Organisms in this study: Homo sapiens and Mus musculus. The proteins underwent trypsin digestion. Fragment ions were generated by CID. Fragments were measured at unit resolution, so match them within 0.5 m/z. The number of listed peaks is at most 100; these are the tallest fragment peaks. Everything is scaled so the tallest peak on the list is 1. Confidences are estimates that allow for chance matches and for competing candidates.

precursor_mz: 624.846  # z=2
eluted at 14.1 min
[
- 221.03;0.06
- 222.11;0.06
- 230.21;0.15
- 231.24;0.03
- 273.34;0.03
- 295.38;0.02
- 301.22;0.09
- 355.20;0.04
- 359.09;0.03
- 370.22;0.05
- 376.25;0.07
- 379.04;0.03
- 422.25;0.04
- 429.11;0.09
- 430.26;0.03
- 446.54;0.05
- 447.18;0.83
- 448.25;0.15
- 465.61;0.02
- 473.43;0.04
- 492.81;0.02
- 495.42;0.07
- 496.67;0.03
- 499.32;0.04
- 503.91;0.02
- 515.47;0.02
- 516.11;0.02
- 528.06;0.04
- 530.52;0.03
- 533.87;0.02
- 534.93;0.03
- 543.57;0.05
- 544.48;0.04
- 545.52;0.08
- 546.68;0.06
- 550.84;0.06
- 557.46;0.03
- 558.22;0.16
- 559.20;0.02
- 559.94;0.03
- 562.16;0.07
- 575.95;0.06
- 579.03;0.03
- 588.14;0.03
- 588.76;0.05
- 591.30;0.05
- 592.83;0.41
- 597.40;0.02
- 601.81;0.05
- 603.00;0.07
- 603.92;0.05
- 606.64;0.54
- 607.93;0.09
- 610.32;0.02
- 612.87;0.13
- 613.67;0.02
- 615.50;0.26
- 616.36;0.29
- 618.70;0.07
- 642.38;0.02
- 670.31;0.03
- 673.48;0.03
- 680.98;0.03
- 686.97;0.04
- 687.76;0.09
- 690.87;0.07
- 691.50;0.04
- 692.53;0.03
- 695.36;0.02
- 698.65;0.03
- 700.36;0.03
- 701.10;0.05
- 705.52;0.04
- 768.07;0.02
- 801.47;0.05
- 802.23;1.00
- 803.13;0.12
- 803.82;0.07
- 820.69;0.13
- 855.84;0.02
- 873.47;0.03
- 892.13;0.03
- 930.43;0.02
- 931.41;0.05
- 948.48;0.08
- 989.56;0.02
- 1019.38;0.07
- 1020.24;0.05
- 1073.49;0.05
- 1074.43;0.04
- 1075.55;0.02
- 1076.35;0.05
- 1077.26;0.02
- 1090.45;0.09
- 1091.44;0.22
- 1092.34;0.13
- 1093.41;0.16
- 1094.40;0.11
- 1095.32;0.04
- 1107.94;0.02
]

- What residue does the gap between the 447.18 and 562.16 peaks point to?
  Spacing 114.98 -> aspartate (D), residue mass 115.03.

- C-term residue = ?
  That is lysine (K).

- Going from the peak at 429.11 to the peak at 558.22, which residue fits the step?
  The difference is 129.11, which corresponds to glutamate (E), residue mass 129.04.

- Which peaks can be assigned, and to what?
  - b1, 301.22
- y1, 376.25
- b2, 429.11
- y2, 447.18
- y2 13C, 448.25
- b3, 558.22
- b3 13C, 559.20
- y3, 562.16
- b4-NH3, 670.31
- b5, 802.23
- b5 13C, 803.13
- b6, 873.47
- y6-H2O, 930.43
- y6, 948.48

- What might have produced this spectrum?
  (+229.16)-AQEEDAK(+229.16) 98%